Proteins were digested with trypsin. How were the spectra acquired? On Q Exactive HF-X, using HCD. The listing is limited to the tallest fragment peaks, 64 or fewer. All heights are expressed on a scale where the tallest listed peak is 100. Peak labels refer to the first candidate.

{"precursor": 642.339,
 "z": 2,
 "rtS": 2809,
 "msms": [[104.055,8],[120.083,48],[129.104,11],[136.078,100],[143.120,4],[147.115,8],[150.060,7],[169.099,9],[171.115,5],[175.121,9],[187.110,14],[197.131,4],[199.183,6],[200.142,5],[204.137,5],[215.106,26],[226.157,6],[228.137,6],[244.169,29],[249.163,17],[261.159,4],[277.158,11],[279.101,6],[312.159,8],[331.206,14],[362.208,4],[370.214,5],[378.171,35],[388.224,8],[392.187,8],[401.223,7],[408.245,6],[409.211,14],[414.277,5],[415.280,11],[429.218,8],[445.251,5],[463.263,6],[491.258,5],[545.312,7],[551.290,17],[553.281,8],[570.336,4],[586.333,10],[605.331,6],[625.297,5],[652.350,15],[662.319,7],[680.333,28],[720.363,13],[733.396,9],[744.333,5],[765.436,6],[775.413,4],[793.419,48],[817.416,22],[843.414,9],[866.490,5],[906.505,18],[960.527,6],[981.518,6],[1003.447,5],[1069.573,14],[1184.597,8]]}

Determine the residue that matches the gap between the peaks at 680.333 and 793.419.
Peak-to-peak difference 113.086; matches leucine or isoleucine (L/I), residue mass 113.084.

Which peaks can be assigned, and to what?
147.115 y1 +K | 244.169 y2 +P | 331.206 y3 +S | 388.224 y4 +G | 551.290 y5 +Y | 680.333 y6 +E | 793.419 y7 +I | 906.505 y8 +L | 1069.573 y9 +Y | 1184.597 y10 +D | 215.106 b2 +VD | 378.171 b3 +Y | 491.258 b4 +L | 129.104 y1-H2O | 226.157 y2-H2O | 370.214 y4-H2O | 662.319 y6-H2O | 775.413 y7-H2O | 586.333 b5-H2O | 187.110 a2 | 463.263 a4 | 249.163 int. YL-CO | 277.158 int. YL | 279.101 int. DY | 392.187 int. DYL | 136.078 imm Y

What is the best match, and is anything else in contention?
1) VDYLIEYGSPK (0.99)